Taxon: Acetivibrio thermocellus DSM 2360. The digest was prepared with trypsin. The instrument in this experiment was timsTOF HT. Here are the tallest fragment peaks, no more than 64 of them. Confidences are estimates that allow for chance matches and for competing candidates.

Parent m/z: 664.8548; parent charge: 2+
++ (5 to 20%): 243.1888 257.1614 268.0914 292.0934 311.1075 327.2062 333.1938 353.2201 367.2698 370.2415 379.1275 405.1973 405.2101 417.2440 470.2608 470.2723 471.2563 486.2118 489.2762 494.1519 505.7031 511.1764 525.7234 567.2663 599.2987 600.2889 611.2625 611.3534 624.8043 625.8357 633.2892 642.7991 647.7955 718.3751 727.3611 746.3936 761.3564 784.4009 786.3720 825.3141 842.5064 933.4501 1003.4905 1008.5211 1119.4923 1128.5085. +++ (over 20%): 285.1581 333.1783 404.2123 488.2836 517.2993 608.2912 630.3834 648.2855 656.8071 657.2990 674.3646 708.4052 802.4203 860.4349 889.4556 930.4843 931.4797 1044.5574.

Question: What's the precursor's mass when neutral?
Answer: Multiplying (m/z − 1.00728) by 2 gives a neutral mass of 1327.695 Da.

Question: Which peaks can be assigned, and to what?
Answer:
257.16	a3
285.16	b3
327.21	internal NVI
333.18	y3
404.21	y4
517.30	y5
630.38	y6
860.43	y8
931.48	y9
1044.56	y10

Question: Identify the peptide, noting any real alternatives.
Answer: ANVIADN(+0.98)LIAEGK
Match confidence: firm, 98%
Runners-up: n/a

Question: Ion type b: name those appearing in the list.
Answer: b3.

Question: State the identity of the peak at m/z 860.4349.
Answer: What appears at m/z 860.4349 is y8, namely the last 8 residues (DNLIAEGK), charge 1+.

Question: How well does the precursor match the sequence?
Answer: Error in ppm: -2.5 (calculated m/z 664.8564).

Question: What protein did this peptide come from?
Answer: Endo-1,4-beta-xylanase Z (xynZ, P10478), residues 104 to 116.